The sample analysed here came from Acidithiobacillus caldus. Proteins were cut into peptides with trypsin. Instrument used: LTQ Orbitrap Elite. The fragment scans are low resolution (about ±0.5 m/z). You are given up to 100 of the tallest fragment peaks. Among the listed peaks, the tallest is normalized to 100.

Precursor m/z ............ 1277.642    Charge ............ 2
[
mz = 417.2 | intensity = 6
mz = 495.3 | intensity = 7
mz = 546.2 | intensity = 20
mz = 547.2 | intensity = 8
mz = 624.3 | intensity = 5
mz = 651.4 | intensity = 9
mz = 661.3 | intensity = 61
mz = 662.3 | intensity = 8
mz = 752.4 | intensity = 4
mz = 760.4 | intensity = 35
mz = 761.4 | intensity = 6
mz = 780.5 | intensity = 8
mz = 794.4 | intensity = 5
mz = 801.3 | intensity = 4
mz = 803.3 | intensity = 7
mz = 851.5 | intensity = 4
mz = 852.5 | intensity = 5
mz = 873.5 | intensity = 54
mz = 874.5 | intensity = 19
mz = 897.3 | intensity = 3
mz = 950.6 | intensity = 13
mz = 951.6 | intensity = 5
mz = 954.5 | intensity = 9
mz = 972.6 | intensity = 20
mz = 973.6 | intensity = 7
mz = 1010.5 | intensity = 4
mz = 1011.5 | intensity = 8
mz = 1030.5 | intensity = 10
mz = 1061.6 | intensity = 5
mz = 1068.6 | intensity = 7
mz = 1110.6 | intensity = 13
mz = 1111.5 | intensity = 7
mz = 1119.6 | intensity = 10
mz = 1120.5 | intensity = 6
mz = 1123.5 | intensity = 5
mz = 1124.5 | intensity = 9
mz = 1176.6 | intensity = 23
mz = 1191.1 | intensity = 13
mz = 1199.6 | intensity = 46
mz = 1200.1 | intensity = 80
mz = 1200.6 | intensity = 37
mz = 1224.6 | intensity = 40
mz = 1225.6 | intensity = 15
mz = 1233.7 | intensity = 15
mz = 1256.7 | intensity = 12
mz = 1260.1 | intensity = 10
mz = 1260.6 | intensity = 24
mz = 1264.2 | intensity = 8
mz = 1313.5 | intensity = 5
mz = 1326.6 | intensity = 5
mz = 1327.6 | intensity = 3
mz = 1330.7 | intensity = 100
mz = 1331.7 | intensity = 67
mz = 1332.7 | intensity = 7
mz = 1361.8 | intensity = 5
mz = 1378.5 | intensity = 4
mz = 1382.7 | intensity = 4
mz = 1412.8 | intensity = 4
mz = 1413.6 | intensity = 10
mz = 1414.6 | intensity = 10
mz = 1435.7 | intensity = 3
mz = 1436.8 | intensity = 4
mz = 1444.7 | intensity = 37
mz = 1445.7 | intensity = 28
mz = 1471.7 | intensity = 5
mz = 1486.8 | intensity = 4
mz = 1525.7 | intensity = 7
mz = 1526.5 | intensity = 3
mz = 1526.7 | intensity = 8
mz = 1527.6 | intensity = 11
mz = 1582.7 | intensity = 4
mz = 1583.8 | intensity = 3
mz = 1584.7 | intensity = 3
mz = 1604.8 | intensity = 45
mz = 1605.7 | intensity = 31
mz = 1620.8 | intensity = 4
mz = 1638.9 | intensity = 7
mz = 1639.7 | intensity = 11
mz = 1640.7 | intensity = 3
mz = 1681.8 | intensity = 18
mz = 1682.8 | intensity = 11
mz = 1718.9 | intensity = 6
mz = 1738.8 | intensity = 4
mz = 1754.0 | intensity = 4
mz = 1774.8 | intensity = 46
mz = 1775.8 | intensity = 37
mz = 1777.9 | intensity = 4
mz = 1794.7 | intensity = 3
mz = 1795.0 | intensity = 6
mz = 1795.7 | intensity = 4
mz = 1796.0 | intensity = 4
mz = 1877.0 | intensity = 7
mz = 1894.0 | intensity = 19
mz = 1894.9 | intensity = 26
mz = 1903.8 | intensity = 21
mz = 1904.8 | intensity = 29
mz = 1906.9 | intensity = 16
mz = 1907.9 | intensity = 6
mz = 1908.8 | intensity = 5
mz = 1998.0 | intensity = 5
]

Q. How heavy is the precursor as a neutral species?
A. Take the m/z, subtract 1.00728, multiply what remains by 2, and you get 2553.269 Da.

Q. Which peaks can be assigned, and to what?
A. y12 = 1330.7 | y23²⁺ = 1200.1 | y12 isotope = 1331.7 | y5 = 661.3 | y7 = 873.5 | y16 = 1774.8 | y14 = 1604.8 | b13 = 1224.6 | y16 isotope = 1775.8 | y13 = 1444.7 | y6 = 760.4 | y14 isotope = 1605.7 | y17 isotope = 1904.8 | y13 isotope = 1445.7 | b20 isotope = 1894.9 | y10 = 1176.6 | y17 = 1903.8 | y8 = 972.6 | y4 = 546.2 | b20 = 1894.0 | y7 isotope = 874.5 | b18 = 1681.8 | b13 isotope = 1225.6 | y11 = 1233.7 | b12 = 1110.6 | b11 = 950.6 | b18 isotope = 1682.8 | y19²⁺ = 1030.5 | y9 = 1119.6 | y8-H2O = 954.5 | b8 = 651.4 | y5 isotope = 662.3 | b9 = 780.5 | y4 isotope = 547.2 | b20-NH3 = 1877.0 | b6 = 495.3 | b12 isotope = 1111.5 | y8 isotope = 973.6 | y3 = 417.2 | y9 isotope = 1120.5 | b19 = 1795.0 | y6 isotope = 761.4 | b11 isotope = 951.6 | b15-NH3 = 1361.8 | a9 = 752.4 | b19-NH3 = 1777.9 | b17 = 1582.7 | b16 = 1435.7 | b17 isotope = 1583.8

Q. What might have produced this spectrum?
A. GVPAVAGVEGLC(cam)NPGGFVLVDENQR (99%)

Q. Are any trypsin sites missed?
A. No, none.

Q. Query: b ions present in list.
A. b6, b8, b9, b11, b12, b13, b16, b17, b18, b19 and b20.

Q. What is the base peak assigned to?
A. The ion observed at m/z 1330.7 is y12. It represents the last 12 residues (PGGFVLVDENQR), charge 1+.